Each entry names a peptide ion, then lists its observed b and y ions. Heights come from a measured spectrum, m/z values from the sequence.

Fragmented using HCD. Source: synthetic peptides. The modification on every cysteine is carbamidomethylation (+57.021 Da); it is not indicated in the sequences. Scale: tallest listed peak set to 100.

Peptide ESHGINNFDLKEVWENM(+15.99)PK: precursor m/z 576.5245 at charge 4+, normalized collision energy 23
(244.166 4%) [y2];
(317.647 2%) [y5++];
(319.648 2%) [b6++];
(376.670 8%) [b7++];
(391.201 2%) [y3];
(410.687 10%) [y6++];
(450.204 8%) [b8++];
(505.244 20%) [y4];
(507.717 4%) [b9++];
(517.922 5%) [y12+++];
(524.246 4%) [b5];
(555.936 2%) [y13+++];
(557.271 2%) [b14+++];
(564.259 1%) [b10++];
(588.790 7%) [y9++];
(634.286 31%) [y5];
(638.289 7%) [b6];
(645.332 24%) [y10++];
(692.828 8%) [b12++];
(702.845 100%) [y11++];
(725.349 8%) [y18+++];
(742.362 13%) [b13++];
(752.332 22%) [b7];
(776.379 20%) [y12++];
(820.366 11%) [y6];
(833.401 5%) [y13++];
(835.402 3%) [b14++];
(919.434 2%) [y7];
(1048.477 2%) [y8]

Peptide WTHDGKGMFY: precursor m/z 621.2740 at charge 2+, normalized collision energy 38
(182.081 100%) [y1];
(288.134 12%) [b2];
(329.150 79%) [y2];
(391.683 4%) [b7++];
(425.193 22%) [b3];
(477.711 41%) [y8++];
(528.234 9%) [y9++];
(540.220 16%) [b4];
(597.242 15%) [b5];
(645.307 11%) [y5];
(702.328 26%) [y6];
(725.337 10%) [b6];
(782.358 24%) [b7];
(817.355 33%) [y7];
(913.398 13%) [b8];
(954.414 30%) [y8];
(1055.462 5%) [y9]

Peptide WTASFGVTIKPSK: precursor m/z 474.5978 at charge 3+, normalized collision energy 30
(147.113 41%) [y1];
(230.150 2%) [y4++];
(234.145 9%) [y2];
(288.134 18%) [b2];
(331.198 83%) [y3];
(337.216 26%) [y6++];
(386.750 5%) [y7++];
(415.261 23%) [y8++];
(446.203 2%) [b4];
(459.293 40%) [y4];
(488.795 35%) [y9++];
(532.311 47%) [y10++];
(567.830 45%) [y11++];
(572.377 25%) [y5];
(618.353 25%) [y12++];
(638.340 7%) [b12++];
(650.293 3%) [b6];
(673.424 100%) [y6];
(772.493 15%) [y7];
(829.514 56%) [y8];
(976.583 15%) [y9];
(1063.615 14%) [y10]